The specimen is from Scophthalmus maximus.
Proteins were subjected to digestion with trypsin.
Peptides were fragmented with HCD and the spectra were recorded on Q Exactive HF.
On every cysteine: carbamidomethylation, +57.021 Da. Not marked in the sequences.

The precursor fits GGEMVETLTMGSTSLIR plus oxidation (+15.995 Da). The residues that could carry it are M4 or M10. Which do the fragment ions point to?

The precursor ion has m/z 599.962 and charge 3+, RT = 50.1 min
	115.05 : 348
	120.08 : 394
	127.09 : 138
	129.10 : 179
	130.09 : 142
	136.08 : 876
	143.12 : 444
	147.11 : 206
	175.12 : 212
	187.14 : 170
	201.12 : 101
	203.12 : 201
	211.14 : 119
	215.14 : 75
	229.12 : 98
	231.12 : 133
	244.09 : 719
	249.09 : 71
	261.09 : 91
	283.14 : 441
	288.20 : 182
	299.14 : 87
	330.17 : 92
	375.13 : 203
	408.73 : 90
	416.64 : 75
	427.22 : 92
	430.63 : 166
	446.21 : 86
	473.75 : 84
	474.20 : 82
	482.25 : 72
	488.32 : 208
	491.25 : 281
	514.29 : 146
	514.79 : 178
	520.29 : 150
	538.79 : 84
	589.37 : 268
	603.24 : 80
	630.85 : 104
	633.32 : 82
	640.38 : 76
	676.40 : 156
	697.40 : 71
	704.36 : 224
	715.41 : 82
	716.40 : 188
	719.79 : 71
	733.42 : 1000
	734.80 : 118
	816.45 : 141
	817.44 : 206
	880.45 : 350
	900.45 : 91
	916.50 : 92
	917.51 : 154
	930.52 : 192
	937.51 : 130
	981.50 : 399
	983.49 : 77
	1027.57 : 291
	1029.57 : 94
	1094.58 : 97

The assignment to M10 agrees with y9++ at 491.25, y8 at 880.45 and y9 at 981.50, while the assignment to M4 does not. The modification sits at M10, so the peptide is GGEMVETLTM[+15.9949]GSTSLIR.

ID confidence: near certain, 99%
Peak annotations:
115.05,b2
175.12,y1
187.14,int. TL-CO
201.12,int. SL
203.12,int. MV-CO
215.14,int. TL
229.12,int. VE
231.12,int. MV
244.09,b3
249.09,int. TM[+15.9949]
261.09,int. EM
288.20,y2
330.17,int. VET
375.13,b4
446.21,a5
474.20,b5
482.25,y9-H2O++
488.32,y4
491.25,y9++
538.79,y10-H2O++
589.37,y5
603.24,b6
676.40,y6
715.41,y7-H2O
716.40,y7-NH3
733.42,y7
816.45,y8-CH4SO
880.45,y8
917.51,y9-CH4SO
981.50,y9
1094.58,y10